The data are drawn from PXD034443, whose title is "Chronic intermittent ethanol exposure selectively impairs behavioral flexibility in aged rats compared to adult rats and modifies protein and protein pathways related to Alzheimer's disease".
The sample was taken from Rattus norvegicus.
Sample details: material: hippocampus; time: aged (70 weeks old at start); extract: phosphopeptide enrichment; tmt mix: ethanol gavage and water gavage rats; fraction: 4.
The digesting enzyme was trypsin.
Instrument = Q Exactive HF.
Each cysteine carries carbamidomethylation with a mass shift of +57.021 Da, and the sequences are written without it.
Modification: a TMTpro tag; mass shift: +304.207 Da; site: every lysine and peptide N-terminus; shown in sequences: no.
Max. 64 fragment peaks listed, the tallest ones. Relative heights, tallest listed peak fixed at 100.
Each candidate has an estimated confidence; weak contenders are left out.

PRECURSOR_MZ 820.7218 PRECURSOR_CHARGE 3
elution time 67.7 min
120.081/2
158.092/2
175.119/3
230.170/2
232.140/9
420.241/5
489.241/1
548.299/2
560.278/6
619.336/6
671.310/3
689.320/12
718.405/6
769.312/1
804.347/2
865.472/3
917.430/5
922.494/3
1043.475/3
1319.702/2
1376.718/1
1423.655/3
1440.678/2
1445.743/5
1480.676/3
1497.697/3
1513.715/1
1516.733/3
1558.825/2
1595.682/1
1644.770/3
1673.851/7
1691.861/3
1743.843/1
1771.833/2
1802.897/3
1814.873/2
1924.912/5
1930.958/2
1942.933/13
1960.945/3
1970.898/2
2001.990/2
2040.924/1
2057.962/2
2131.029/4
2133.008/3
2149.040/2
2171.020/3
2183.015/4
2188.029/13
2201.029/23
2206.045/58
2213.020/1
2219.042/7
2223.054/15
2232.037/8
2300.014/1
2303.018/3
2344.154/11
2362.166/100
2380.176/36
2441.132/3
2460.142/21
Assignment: DQAVFGPGSRGS[Phospho]LDEAGAEGR
Conf.: 0.98
Other candidates: nothing close
PTMs: phosphorylation on S12
Monoisotopic mass: 2459.1403 Da
Error: +1.3 ppm
Matched intensity: 32%
Measured neutral mass: 2459.144 Da
Residues whose order the peaks leave open: P7-R10, G17-E19
Identified fragments:
| m/z | ion |
|---|---|
| 120.081 | imm. F |
| 158.092 | y(1)-NH3 |
| 175.119 | y(1) |
| 232.140 | y(2) |
| 420.241 | b(1) |
| 489.241 | y(5) |
| 548.299 | b(2) |
| 560.278 | y(6) |
| 619.336 | b(3) |
| 671.310 | y(7)-H2O |
| 689.320 | y(7) |
| 718.405 | b(4) |
| 804.347 | y(8) |
| 865.472 | b(5) |
| 917.430 | y(9) |
| 922.494 | b(6) |
| 1043.475 | y(11)-H3PO4 |
| 1319.702 | b(10) |
| 1376.718 | b(11) |
| 1440.678 | y(15)-H3PO4 |
| 1445.743 | b(12)-H3PO4 |
| 1497.697 | y(16)-H3PO4 |
| 1558.825 | b(13)-H3PO4 |
| 1595.682 | y(16) |
| 1644.770 | y(17)-H3PO4 |
| 1673.851 | b(14)-H3PO4 |
| 1743.843 | y(18)-H3PO4 |
| 1771.833 | b(14) |
| 1802.897 | b(15)-H3PO4 |
| 1814.873 | y(19)-H3PO4 |
| 1930.958 | b(17)-H3PO4 |
| 1942.933 | y(20)-H3PO4 |
| 2001.990 | b(18)-H3PO4 |
| 2040.924 | y(20) |
| 2131.029 | b(19)-H3PO4 |
| 2460.142 | prec |